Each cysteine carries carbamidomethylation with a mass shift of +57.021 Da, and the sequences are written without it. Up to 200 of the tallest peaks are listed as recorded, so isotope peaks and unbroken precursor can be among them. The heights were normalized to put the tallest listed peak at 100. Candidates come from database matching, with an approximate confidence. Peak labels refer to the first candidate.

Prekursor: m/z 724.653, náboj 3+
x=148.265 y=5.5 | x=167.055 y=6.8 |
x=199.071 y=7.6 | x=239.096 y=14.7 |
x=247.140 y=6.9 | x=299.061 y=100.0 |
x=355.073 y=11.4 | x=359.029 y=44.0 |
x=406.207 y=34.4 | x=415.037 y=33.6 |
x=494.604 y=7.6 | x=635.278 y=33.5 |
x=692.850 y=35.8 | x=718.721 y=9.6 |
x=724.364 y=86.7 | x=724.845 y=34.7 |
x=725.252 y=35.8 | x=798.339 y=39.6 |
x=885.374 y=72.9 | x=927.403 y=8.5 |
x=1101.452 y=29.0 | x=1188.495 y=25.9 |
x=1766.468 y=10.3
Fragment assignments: 406.207: y4 | 635.278: y6 | 798.339: y7 | 885.374: y8 | 1101.452: y10
Ranking:
* QNSIIQGNESSESYNDGSSR (90%)
Modifications: none; Formula: C85H134N28O39; Explained intensity: 30%; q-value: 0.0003; Precursor neutral mass: 2170.937 Da; Residues the ladder does not order: Q1-S10, S11-E12, N15-D16, G17-R20

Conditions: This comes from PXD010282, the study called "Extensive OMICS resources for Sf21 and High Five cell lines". Species in the dataset: Spodoptera frugiperda and Trichoplusia ni. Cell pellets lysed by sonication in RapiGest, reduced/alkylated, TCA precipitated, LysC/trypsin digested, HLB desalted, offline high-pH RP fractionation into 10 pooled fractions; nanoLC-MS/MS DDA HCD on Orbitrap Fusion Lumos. Sample details: strain: High Five; material: cells; extract: tryptic peptides, high pH reversed-phase prefractionated; method: MaxQuant Andromeda peak list, HCD FTMS. Digestion was done with trypsin. Charge deconvolution was applied to those fragments whose charge was readable.